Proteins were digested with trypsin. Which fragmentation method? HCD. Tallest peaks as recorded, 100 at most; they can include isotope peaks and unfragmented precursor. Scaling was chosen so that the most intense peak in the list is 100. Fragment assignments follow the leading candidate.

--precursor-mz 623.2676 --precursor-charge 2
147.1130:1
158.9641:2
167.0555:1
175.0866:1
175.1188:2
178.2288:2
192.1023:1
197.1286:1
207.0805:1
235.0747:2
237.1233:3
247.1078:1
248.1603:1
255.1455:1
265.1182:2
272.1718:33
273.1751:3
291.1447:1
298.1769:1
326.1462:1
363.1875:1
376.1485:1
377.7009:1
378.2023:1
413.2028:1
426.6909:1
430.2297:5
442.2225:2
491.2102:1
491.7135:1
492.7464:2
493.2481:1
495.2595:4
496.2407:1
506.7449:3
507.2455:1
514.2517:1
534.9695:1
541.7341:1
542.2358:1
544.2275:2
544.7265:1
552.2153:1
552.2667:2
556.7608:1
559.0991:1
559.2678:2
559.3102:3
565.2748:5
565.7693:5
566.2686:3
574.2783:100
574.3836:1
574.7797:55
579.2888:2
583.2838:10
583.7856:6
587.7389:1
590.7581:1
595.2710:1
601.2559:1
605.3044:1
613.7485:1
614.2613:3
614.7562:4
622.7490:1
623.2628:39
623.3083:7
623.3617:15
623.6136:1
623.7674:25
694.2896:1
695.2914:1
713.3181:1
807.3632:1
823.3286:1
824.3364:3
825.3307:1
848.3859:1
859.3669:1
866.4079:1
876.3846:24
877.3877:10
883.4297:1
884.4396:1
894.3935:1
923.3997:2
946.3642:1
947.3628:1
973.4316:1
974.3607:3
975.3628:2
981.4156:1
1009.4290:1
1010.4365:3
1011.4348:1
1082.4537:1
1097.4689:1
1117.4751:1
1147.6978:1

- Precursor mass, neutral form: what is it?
  Applying (m/z − 1.00728) × 2 yields 1244.521 Da.

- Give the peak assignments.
  m/z 175.1188: y1
m/z 272.1718: y2
m/z 595.2710: y4
m/z 426.6909: y6^2+
m/z 981.4156: y7
m/z 491.2102: y7^2+
m/z 1082.4537: y8
m/z 541.7341: y8^2+
m/z 265.1182: b2
m/z 807.3632: b6
m/z 974.3607: b7
m/z 255.1455: y2-NH3
m/z 377.7009: y6-H3PO4^2+
m/z 883.4297: y7-H3PO4
m/z 442.2225: y7-H3PO4^2+
m/z 492.7464: y8-H3PO4^2+
m/z 247.1078: b2-H2O
m/z 376.1485: b3-H2O
m/z 876.3846: b7-H3PO4
m/z 973.4316: b8-H3PO4
m/z 237.1233: a2
m/z 946.3642: a7
m/z 574.2783: parent-H3PO4^2+
m/z 614.2613: parent-H2O^2+
m/z 614.7562: parent-NH3^2+
m/z 623.2628: parent^2+
m/z 273.1751: y2 13C
m/z 378.2023: y6-H3PO4^2+ 13C
m/z 491.7135: y7^2+ 13C
m/z 493.2481: y8-H3PO4^2+ 13C
m/z 542.2358: y8^2+ 13C
m/z 574.7797: parent-H3PO4^2+ 13C
m/z 877.3877: b7-H3PO4 13C
m/z 884.4396: y7-H3PO4 13C
m/z 947.3628: a7 13C
m/z 975.3628: b7 13C

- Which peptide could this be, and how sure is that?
  YTEQERS(ph)PR
ID confidence: secure, 98%